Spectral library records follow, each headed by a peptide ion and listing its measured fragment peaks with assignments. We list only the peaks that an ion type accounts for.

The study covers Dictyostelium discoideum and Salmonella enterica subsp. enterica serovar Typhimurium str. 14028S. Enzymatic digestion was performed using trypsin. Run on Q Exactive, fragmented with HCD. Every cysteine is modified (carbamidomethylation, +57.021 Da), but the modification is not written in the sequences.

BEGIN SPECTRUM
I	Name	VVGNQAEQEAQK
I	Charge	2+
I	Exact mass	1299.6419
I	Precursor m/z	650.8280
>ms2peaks
129.102/14[y1-H2O] 147.112/13[y1]
171.149/100[a2] 172.072/8[int(GN)]
199.144/41[b2] 258.144/6[y2-NH3]
275.172/5[y2] 300.130/7[int(GNQ)]
329.146/4[int(QAE)] 346.208/16[y3]
370.209/8[b4] 475.252/7[y4]
586.286/5[y5-NH3] 603.305/15[y5]
732.354/33[y6] 803.389/38[y7]
914.421/19[y8-NH3] 1045.494/6[y9]
1085.487/9[y10-NH3] 1102.506/65[y10]
END SPECTRUM
Chance of being right: 0.99

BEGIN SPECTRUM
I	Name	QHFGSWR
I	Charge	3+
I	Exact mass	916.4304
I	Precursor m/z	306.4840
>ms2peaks
110.071/23[immonium H] 120.081/34[immonium F]
158.092/7[y1-NH3] 159.091/20[immonium W]
172.589/20[y2-NH3^2+] 175.119/41[y1]
249.098/100[b2-NH3] 344.172/8[y2-NH3]
361.197/36[y2] 396.165/12[b3-NH3]
448.229/15[y3] 453.187/9[b4-NH3]
487.238/5[y4-H2O] 505.251/31[y4]
652.319/32[y5]
END SPECTRUM
Chance of being right: 0.99

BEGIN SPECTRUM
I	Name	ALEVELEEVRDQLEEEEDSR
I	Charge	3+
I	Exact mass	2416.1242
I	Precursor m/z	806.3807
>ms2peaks
102.055/10[immonium E] 157.133/100[a2]
175.118/9[y1] 185.128/85[b2]
201.122/16[int(EV-CO)] 211.107/4[int(EV-H2O)]
215.138/9[int(LE-CO)] 229.117/14[int(EV)]
243.133/13[int(LE)] 262.150/73[y2]
314.170/48[b3] 377.174/10[y3]
413.237/9[b4] 506.218/4[y4]
542.278/8[b5] 635.259/10[y5]
703.305/12[y11^2+] 752.845/27[y12^2+]
764.299/9[y6] 817.366/36[y13^2+]
873.371/9[y14-NH3^2+] 881.884/44[y14^2+]
893.341/16[y7] 938.426/69[y15^2+]
993.933/13[y16-H2O^2+] 1002.948/82[y16^2+]
1052.485/79[y17^2+] 1107.994/16[y18-H2O^2+]
1117.002/57[y18^2+]
END SPECTRUM
Chance of being right: 0.99